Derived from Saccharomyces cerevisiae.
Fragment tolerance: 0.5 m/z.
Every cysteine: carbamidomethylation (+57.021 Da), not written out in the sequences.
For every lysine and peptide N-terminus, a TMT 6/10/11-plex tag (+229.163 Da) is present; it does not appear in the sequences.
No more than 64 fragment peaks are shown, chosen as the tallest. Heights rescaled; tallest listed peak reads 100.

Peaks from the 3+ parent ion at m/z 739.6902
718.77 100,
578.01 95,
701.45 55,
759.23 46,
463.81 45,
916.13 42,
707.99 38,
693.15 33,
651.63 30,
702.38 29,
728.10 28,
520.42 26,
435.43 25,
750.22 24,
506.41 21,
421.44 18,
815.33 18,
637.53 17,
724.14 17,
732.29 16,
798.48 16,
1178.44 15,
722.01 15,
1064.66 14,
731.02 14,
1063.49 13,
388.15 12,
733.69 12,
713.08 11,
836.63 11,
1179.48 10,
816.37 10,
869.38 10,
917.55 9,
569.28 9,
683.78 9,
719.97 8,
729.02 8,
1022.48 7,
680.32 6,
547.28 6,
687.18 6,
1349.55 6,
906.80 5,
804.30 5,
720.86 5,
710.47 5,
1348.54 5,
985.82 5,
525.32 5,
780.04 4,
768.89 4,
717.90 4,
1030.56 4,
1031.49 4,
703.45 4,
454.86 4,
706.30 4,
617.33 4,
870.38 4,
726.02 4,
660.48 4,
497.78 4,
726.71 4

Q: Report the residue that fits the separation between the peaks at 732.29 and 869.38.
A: Between the peaks lies a gap of 137.09, matching histidine (H), for which the residue mass is 137.06.

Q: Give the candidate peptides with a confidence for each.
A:
1. NICDHGIDFTNPTDVNR - 99%

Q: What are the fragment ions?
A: y3+ 388.15; b5++ 435.43; b6++ 463.81; b7++ 520.42; b8++ 578.01; b3+ 617.33; b9++ 651.63; y6+ 701.45; y6+ iso1 702.38; b4+ 732.29; prec-H2O+++ 733.69; b11++ 759.23; b12-H2O++ 798.48; y7+ 815.33; y7+ iso1 816.37; b5+ 869.38; b5+ iso1 870.38; y9+ 1063.49; y10+ 1178.44; y10+ iso1 1179.48; y12+ 1348.54